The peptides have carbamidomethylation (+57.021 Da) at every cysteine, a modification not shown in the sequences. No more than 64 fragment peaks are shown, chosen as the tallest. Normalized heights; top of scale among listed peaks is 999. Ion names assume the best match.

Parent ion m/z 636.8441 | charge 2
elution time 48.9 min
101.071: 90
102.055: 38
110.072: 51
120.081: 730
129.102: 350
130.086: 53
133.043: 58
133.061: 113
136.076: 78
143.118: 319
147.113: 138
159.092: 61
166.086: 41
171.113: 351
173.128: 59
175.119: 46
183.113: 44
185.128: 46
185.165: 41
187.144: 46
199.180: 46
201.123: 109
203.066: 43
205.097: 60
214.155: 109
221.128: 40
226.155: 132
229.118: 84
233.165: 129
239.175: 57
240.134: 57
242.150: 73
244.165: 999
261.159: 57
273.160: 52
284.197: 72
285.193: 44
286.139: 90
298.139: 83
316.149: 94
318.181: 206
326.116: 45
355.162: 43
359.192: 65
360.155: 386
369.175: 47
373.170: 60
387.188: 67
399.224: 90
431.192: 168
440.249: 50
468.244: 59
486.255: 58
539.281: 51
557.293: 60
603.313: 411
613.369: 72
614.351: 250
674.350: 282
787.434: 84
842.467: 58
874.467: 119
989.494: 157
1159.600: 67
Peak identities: y1 +K (147.113), y2 +P (244.165), y3 +D (359.192), y5 +PF (603.313), y6 +A (674.350), y7 +L (787.434), y8 +S (874.467), y9 +D (989.494), y11 +GL (1159.600), b2 +LG (171.113), b3 +L (284.197), b4 +D (399.224), b5 +S (486.255), y1-H2O (129.102), y1-NH3 (130.086), y2-H2O (226.155), b5-H2O (468.244), a2 (143.118), int SL-CO (173.128), int SL-H2O (183.113), int LA (185.128), int SL (201.123), int DS (203.066), int LD (229.118), int GLD (286.139), int LDS-H2O (298.139), int LDS (316.149), int PFD (360.155), int GLDS (373.170), int DSLA (387.188), int APFD (431.192), immonium F (120.081)
Candidates, best first: {"LGLDSLAPFDPK": "secure"}
Modifications: none; Elemental formula: C59H93N13O18; Precursor mass error: -2.0 ppm; Explained intensity: 72%; Bond coverage: 10 of 11; Observed mass: 1271.674 Da; Stretches of unproven order: P8-F9

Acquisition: Sample conditions: genotype: wild type; material: liver. Proteolysis was carried out with trypsin. Fragmentation was carried out by HCD.